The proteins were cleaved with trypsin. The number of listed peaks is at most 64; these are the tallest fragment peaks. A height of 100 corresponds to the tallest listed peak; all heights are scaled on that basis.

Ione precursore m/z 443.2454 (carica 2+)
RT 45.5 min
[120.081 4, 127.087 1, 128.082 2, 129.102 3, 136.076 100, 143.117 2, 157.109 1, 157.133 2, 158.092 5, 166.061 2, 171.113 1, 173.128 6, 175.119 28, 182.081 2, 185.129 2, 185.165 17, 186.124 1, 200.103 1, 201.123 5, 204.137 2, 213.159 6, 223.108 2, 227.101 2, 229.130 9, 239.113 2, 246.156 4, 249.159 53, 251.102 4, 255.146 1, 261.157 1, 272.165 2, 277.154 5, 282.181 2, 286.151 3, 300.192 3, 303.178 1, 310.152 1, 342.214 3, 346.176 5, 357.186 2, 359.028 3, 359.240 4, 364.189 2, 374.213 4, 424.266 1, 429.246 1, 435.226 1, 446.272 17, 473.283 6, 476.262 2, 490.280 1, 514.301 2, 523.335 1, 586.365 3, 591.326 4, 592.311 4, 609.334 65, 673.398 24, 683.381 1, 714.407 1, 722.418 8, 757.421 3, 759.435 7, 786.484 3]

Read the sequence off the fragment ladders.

The precursor is at m/z 443.2454, its charge is 2+, and its neutral mass is 884.476 Da.

The y series goes from the C-terminus, and its starting value is water plus a proton (19.018):
y1 175.119: +156.101 = R
y2 246.156: +71.037 = A
y3 359.240: +113.084 = L/I
y4 446.272: +87.032 = S
y5 609.334: +163.062 = Y
y6 722.418: +113.084 = L/I
From the last y ion to the intact peptide (MH+): 163.07 = Y

The matching peptide is YIYSIAR; 884.476 Da is its calculated mass. Caveat: nothing in these steps tells L from I.

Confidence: confident, 99%
Ion assignments: 175.119 = y1 | 246.156 = y2 | 359.240 = y3 | 446.272 = y4 | 609.334 = y5 | 722.418 = y6 | 277.154 = b2 | 157.109 = y1-H2O | 158.092 = y1-NH3 | 229.130 = y2-NH3 | 342.214 = y3-NH3 | 429.246 = y4-NH3 | 591.326 = y5-H2O | 592.311 = y5-NH3 | 249.159 = a2 | 157.133 = int(IA-CO) | 173.128 = int(SI-CO) | 185.129 = int(IA) | 201.123 = int(SI) | 223.108 = int(YS-CO) | 251.102 = int(YS) | 346.176 = int(IYS-H2O) | 364.189 = int(IYS) | 435.226 = int(YSIA) | 136.076 = imm. Y